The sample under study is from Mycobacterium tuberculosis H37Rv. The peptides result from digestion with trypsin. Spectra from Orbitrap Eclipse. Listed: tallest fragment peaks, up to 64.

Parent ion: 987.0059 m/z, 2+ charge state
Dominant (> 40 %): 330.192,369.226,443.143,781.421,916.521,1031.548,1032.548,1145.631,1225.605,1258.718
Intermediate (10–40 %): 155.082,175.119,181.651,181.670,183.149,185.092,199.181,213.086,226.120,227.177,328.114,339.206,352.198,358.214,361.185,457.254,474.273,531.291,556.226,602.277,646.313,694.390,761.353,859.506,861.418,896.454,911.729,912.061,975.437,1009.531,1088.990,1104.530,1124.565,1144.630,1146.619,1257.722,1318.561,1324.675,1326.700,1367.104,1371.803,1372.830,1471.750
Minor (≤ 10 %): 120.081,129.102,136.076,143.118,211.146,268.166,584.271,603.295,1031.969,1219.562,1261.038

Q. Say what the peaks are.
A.
- y1+, 175.119
- y3+, 369.226
- y6+, 694.390
- y7+, 781.421
- y8+, 896.454
- y9+, 1009.531
- y10+, 1124.565
- y11+, 1225.605
- y12+, 1324.675
- y13+, 1471.750
- y3-NH3+, 352.198
- internal AGP, 226.120
- internal GPL, 268.166
- internal AGPL, 339.206
- internal PLF, 358.214
- Imm-F, 120.081
- Imm-Y, 136.076

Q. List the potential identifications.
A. YAGPLFVTDLDSPVEPPR [99%]
Probable second peptide in the scan: ILPDDDIDEELNEDLDKDVDDVAGER, charge 3, m/z 986.45; its peaks: b2+ 227.177, y3+ 361.185, y5+ 531.291, y6+ 646.313, y9+ 975.437